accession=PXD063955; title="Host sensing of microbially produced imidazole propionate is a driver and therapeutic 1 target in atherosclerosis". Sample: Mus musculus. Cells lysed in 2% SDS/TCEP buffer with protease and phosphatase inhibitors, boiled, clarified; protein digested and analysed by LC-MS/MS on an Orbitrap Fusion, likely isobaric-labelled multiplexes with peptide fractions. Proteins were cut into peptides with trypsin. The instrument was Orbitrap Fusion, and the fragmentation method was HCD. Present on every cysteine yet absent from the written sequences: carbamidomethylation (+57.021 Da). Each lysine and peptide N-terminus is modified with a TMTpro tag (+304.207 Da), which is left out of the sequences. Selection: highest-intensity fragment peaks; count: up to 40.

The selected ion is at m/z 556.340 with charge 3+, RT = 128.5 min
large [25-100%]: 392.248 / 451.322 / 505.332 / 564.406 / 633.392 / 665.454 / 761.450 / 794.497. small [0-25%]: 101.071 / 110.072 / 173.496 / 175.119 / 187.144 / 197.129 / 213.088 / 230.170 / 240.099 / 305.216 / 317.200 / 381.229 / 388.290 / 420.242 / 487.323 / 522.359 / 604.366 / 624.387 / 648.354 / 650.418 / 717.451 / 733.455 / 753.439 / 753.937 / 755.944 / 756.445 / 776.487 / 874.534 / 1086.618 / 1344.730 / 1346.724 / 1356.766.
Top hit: no confident match
Precursor neutral mass: 1665.998 Da